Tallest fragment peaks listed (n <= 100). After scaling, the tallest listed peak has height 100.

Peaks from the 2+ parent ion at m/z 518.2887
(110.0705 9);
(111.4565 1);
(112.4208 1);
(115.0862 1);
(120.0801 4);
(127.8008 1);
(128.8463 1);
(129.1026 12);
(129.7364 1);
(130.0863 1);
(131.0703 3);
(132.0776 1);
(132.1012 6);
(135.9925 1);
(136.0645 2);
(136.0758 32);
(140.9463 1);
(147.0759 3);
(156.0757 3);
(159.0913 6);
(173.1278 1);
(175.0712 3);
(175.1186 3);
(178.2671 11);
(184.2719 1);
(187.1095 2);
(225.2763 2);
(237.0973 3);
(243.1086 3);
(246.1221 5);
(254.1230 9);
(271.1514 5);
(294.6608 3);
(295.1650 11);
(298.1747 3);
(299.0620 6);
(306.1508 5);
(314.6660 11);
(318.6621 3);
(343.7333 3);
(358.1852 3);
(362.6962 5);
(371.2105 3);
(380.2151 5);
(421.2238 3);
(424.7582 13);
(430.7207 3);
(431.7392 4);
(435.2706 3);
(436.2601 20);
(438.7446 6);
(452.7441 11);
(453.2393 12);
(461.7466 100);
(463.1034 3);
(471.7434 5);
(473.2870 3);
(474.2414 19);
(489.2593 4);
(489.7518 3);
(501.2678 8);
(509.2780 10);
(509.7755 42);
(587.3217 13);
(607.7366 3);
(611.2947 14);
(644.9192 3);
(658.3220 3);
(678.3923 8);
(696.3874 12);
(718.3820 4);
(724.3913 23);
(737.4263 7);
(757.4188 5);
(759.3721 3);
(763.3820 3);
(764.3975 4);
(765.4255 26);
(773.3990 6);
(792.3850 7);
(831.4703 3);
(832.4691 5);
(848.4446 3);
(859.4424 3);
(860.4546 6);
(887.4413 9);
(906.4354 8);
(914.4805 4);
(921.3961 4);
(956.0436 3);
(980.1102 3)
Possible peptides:
* NRSGGRLYL - 0.95
Modified residues: none; Formula: C44H74N16O13; Intensity explained: 35%; From protein: DNA replication licensing factor MCM7 (MCM7, P33993); Species: Homo sapiens; Residues whose order the peaks leave open: N1-R2, G4-R6
Matched peaks:
132.1012 → y1
136.0758 → immonium Y
254.1230 → b2-NH3
271.1514 → b2
295.1650 → y2
306.1508 → b6-NH3^2+
314.6660 → b6^2+
358.1852 → b3
362.6962 → b7-NH3^2+
371.2105 → b7^2+
452.7441 → b8^2+
509.2780 → p-H2O^2+
509.7755 → p-NH3^2+
611.2947 → b6-NH3
678.3923 → y6
724.3913 → b7-NH3
765.4255 → y7
887.4413 → b8-NH3

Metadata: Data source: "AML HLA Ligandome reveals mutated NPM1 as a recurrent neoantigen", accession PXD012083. Sample source (organism): Homo sapiens. Experimental condition: clinical group: acute myeloid leukemia; extract: HLA-bound peptides (immunoprecipitation). The analysis was done without digesting the sample with a protease. Fragmentation by HCD.